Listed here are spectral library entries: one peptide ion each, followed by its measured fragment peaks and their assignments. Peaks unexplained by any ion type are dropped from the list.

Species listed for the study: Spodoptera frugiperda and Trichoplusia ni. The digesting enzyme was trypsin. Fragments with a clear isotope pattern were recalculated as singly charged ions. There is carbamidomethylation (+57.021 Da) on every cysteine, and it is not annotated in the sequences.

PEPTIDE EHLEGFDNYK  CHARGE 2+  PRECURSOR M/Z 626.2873
```text
Peak: 129.103 / 15 [y1-H2O]
Peak: 136.076 / 30 [imm Y]
Peak: 147.113 / 24 [y1]
Peak: 239.115 / 10 [a2]
Peak: 249.098 / 86 [b2-H2O]
Peak: 267.109 / 95 [b2]
Peak: 310.177 / 17 [y2]
Peak: 362.183 / 24 [b3-H2O]
Peak: 380.193 / 36 [b3]
Peak: 424.221 / 23 [y3]
Peak: 491.227 / 11 [b4-H2O]
Peak: 539.248 / 15 [y4]
Peak: 743.334 / 45 [y6]
Peak: 854.369 / 21 [y7-H2O]
Peak: 872.377 / 68 [y7]
Peak: 942.389 / 10 [b8]
Peak: 985.465 / 100 [y8]
Peak: 1122.523 / 34 [y9]
```
Reliability: 0.99

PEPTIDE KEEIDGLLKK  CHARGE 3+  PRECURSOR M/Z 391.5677
```text
Peak: 129.103 / 100 [y1-H2O]
Peak: 130.086 / 29 [y1-NH3]
Peak: 147.113 / 46 [y1]
Peak: 240.134 / 8 [b2-H2O]
Peak: 257.197 / 6 [y2-H2O]
Peak: 258.147 / 5 [b2]
Peak: 275.208 / 35 [y2]
Peak: 279.703 / 8 [y5^2+]
Peak: 286.140 / 19 [int(IDG)]
Peak: 369.176 / 7 [b3-H2O]
Peak: 370.162 / 6 [b3-NH3]
Peak: 387.188 / 24 [b3]
Peak: 388.293 / 32 [y3]
Peak: 500.273 / 6 [b4]
Peak: 558.400 / 26 [y5]
Peak: 673.428 / 14 [y6]
```
Reliability: 0.99

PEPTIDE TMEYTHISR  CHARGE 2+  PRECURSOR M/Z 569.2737
```text
Peak: 175.119 / 12 [y1]
Peak: 205.101 / 41 [a2]
Peak: 233.096 / 14 [b2]
Peak: 362.135 / 12 [b3]
Peak: 444.223 / 11 [y7-H2O^2+]
Peak: 512.293 / 11 [y4]
Peak: 613.345 / 36 [y5]
Peak: 776.406 / 52 [y6]
Peak: 887.437 / 8 [y7-H2O]
Peak: 905.442 / 100 [y7]
```
Reliability: 0.98